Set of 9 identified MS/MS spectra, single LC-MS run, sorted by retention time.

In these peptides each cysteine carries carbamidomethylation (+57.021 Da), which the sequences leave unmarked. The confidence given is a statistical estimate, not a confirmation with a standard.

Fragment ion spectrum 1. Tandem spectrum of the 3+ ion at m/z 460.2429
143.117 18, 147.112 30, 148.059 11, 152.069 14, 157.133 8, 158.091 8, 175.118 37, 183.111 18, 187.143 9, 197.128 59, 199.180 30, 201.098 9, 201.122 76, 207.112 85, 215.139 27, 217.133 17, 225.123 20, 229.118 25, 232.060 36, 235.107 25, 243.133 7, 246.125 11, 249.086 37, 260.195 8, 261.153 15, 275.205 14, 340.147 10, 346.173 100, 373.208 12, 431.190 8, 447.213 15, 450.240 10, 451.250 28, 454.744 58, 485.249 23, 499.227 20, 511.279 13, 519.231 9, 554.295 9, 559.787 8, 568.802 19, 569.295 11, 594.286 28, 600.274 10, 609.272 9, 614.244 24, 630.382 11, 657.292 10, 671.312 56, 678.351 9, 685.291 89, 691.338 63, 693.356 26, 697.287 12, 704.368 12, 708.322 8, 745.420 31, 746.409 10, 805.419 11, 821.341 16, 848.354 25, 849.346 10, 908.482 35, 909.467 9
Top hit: ELDLYDNQIKK, very strong
Calculated mass: 1377.7140 Da; Error: -5.2 ppm
Fragment ions:
147.112 y1
275.205 y2
630.382 y5
745.420 y6
373.208 y6++
908.482 y7
454.744 y7++
511.279 y8++
568.802 y9++
243.133 b2
559.787 y9-H2O++
225.123 b2-H2O
340.147 b3-H2O
215.139 a2

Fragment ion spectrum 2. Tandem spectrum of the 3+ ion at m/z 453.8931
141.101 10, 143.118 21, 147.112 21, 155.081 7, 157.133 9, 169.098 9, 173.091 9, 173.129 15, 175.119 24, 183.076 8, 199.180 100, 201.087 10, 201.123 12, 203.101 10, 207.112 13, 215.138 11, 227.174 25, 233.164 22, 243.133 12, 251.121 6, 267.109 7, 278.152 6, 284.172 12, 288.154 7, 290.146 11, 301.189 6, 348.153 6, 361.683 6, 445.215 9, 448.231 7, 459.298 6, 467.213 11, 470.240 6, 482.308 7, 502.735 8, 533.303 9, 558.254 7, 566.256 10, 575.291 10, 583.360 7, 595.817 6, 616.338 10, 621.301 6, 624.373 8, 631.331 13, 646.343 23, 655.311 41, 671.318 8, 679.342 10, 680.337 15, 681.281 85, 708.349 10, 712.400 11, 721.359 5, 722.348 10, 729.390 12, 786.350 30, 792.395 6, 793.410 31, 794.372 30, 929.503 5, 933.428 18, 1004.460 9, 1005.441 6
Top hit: IIEAFMGQGEHK, very strong
Calculated mass: 1358.6653 Da; Error: -5.7 ppm
Fragment ions:
147.112 y1
284.172 y2
207.112 y3++
470.240 y4
655.311 y6
786.350 y7
933.428 y8
467.213 y8++
1004.460 y9
502.735 y9++
227.174 b2
558.254 y10-H2O++
199.180 a2
680.337 p++
348.153 internal EAF

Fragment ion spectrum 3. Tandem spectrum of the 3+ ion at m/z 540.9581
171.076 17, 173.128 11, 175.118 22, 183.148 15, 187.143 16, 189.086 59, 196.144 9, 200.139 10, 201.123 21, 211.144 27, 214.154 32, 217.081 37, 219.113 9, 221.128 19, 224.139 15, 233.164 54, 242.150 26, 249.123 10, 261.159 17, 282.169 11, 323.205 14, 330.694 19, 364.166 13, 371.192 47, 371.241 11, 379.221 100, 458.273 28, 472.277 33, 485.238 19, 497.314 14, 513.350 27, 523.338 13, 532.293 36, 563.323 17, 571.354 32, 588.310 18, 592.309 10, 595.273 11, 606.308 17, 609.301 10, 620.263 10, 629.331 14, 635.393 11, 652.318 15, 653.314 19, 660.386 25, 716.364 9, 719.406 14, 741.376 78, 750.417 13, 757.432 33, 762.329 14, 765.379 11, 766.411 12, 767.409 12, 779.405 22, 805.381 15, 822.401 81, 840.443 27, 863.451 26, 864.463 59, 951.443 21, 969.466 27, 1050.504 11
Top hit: KGYLSTDEGVLSPVR, strong
Calculated mass: 1619.8519 Da; Error: +0.4 ppm
Fragment ions:
175.118 y1
371.241 y3
458.273 y4
571.354 y5
765.379 b7
951.443 b9
1050.504 b10
221.128 y4-NH3++

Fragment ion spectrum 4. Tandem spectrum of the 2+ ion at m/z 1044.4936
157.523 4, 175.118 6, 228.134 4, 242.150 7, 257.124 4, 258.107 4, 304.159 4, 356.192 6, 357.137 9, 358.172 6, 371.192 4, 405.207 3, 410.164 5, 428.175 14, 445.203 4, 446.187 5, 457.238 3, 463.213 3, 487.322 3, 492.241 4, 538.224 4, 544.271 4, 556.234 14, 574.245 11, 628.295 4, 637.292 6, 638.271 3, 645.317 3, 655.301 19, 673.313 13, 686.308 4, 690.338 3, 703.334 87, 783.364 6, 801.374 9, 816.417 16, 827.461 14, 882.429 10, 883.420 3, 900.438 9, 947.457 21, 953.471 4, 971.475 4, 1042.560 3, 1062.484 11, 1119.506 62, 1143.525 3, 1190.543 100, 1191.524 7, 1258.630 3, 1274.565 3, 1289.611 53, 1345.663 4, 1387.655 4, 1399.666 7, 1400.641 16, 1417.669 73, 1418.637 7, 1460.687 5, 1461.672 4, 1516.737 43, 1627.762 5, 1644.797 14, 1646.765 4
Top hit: LQEAWDSSESQPQDGAVLK, strong
Calculated mass: 2086.9807 Da; Error: -3.9 ppm
Fragment ions:
487.322 y5
827.461 y8
1042.560 y10
1258.630 y12
1345.663 y13
1460.687 y14
1646.765 y15
242.150 b2
371.192 b3

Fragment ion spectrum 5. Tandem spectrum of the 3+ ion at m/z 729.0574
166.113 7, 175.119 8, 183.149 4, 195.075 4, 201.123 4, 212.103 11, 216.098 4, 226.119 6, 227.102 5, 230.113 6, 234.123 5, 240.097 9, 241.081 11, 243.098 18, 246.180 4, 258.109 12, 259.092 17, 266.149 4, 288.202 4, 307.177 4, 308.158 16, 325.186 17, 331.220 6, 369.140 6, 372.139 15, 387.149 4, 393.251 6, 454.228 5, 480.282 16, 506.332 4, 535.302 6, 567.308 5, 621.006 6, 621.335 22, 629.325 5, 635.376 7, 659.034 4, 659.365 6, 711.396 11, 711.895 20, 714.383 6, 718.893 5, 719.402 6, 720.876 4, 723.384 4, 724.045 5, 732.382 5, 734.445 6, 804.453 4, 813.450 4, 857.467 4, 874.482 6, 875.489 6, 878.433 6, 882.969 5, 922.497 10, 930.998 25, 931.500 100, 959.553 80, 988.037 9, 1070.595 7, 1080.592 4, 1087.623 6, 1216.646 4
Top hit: NPLPNIDHELQELLIDRR, strong
Calculated mass: 2184.1651 Da; Error: -6.7 ppm
Fragment ions:
175.119 y1
331.220 y2
166.113 y2++
393.251 y6++
711.396 y11++
930.998 y15++
621.006 y15+++
212.103 b2
325.186 b3
195.075 b2-NH3
307.177 b3-H2O
308.158 b3-NH3
723.384 p-NH3+++

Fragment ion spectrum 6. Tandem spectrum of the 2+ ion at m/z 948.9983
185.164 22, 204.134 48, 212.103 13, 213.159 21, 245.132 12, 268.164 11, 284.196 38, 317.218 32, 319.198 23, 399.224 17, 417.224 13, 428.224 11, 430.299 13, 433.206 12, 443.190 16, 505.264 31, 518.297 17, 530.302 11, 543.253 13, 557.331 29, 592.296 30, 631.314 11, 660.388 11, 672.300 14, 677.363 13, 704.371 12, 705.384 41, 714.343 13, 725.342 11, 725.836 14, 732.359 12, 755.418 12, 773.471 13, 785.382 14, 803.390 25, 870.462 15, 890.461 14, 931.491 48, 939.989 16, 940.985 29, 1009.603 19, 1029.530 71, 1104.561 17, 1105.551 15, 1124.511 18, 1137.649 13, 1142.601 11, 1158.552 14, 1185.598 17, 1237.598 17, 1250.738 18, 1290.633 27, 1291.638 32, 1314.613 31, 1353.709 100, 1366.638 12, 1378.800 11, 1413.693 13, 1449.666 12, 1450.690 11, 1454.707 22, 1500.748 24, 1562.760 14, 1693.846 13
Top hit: GTNDMQLQHVIETLIGK, strong
Calculated mass: 1895.9775 Da; Error: +2.4 ppm
Fragment ions:
204.134 y2
317.218 y3
430.299 y4
660.388 y6
773.471 y7
1009.603 y9
1137.649 y10
1250.738 y11
1378.800 y12
755.418 y13++
1124.511 b10
1237.598 b11
1366.638 b12
1693.846 b15
1449.666 b13-H2O
725.342 b13-H2O++
725.836 b13-NH3++
1562.760 b14-H2O
939.989 p-H2O++
284.196 internal LIG

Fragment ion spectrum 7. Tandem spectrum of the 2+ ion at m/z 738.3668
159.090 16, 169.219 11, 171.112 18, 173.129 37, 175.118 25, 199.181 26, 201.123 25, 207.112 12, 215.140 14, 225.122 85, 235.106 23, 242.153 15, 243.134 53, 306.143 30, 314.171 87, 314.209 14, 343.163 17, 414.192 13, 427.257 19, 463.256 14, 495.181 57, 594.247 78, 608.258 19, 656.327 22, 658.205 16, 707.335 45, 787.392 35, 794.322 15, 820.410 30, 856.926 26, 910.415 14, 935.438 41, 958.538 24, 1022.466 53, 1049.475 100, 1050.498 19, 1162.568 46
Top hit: (+42.01)-SLALNDLLVCCR, very strong
Calculated mass: 1474.7272 Da; Error: -5.5 ppm
Fragment ions:
175.118 y1
495.181 y3
594.247 y4
707.335 y5
820.410 y6
935.438 y7
1049.475 y8
1162.568 y9
243.134 b2
314.171 b3
427.257 b4
656.327 b6
225.122 b2-H2O
215.140 a2
343.163 internal LND

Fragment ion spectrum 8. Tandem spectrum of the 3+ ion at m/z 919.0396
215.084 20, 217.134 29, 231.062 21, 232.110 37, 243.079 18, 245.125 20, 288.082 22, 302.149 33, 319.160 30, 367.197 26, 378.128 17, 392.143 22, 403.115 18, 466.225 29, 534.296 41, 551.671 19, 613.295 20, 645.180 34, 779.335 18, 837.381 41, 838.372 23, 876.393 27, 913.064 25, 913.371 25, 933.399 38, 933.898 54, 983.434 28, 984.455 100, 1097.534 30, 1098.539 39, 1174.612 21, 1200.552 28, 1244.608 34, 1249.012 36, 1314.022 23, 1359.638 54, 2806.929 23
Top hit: QMGDDDEVDDFEDFIFSHFFGDK, strong
Calculated mass: 2754.1068 Da; Error: -3.6 ppm
Fragment ions:
319.160 y3
466.225 y4
613.295 y5
837.381 y7
984.455 y8
1097.534 y9
1244.608 y10
1359.638 y11
933.399 y15++
1314.022 y22++
243.079 b2-NH3
645.180 b6-NH3
232.110 a2
913.371 p-NH3+++
231.062 internal DD
288.082 internal GDD
378.128 internal DDF
392.143 internal DFE
933.898 y15++ isotope
1098.539 y9 isotope

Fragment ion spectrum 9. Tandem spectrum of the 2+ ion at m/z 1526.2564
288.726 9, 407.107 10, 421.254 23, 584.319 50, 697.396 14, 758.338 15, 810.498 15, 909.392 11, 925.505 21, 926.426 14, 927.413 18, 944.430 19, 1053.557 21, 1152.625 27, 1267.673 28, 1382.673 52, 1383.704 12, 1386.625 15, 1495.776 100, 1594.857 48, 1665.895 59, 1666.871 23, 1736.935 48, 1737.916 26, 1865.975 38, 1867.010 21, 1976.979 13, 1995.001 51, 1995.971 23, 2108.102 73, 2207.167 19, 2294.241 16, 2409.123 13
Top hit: DLGTQENSVLEEAAVLDDVQDLIYFVR, very strong
Calculated mass: 3050.5084 Da; Error: -3.3 ppm
Fragment ions:
421.254 y3
584.319 y4
697.396 y5
810.498 y6
925.505 y7
1053.557 y8
1152.625 y9
1267.673 y10
1382.673 y11
1495.776 y12
1594.857 y13
1665.895 y14
1736.935 y15
1865.975 y16
1995.001 y17
2108.102 y18
2207.167 y19
1383.704 y24++
758.338 b7
944.430 b9
1386.625 b13
1976.979 y17-H2O
926.426 b9-H2O
927.413 b9-NH3

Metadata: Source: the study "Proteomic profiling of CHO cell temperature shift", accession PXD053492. This one is from Cricetulus griseus. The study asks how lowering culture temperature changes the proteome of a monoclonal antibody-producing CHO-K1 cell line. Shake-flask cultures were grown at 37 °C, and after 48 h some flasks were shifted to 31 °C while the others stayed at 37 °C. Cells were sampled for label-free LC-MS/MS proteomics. Sample conditions: strain: CHO-K1 (monoclonal antibody producing); material: cells; medium: SFM-II; treatment: temperature shift to 31 °C. Digestion of the proteins employed trypsin. Instrument and fragmentation method: Orbitrap Eclipse, HCD.